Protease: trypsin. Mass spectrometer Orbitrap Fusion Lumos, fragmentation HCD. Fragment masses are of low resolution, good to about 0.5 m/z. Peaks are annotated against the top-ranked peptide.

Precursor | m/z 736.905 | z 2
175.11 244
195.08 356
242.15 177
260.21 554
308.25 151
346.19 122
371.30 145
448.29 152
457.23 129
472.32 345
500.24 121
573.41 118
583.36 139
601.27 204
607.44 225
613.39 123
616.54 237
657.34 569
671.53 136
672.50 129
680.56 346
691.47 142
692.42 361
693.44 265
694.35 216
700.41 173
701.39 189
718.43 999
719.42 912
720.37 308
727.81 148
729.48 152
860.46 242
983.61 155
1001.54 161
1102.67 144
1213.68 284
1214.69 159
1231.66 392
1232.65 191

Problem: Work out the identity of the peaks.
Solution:
260.21,y2 +IK
472.32,y4 +PD
601.27,y5 +E
729.48,y6 +K
860.46,y7 +M
1102.67,y9 +EL
1231.66,y10 +E
616.54,y10^2+
680.56,y11^2+ +K
242.15,b2 +IK
371.30,b3 +E
500.24,b4 +E
613.39,b5 +L
1001.54,b8 +MKE
1213.68,b10 +PD
583.36,y5-18
671.53,y11-18^2+
983.61,b8-18
607.44,b10^2+ or y10-18^2+
727.81,precursor-18^2+
1214.69,b10 isotope
1232.65,y10 isotope

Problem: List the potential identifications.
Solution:
  IKEELMKEPDIK, high

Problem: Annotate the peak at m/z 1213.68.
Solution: The ion b10 accounts for m/z 1213.68: the first 10 residues (IKEELMKEPD), charge 1+.

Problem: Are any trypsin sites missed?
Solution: Cleavage did not occur after K2 and K7; the total is 2.

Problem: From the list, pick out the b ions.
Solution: b2, b3, b4, b5, b8 and b10.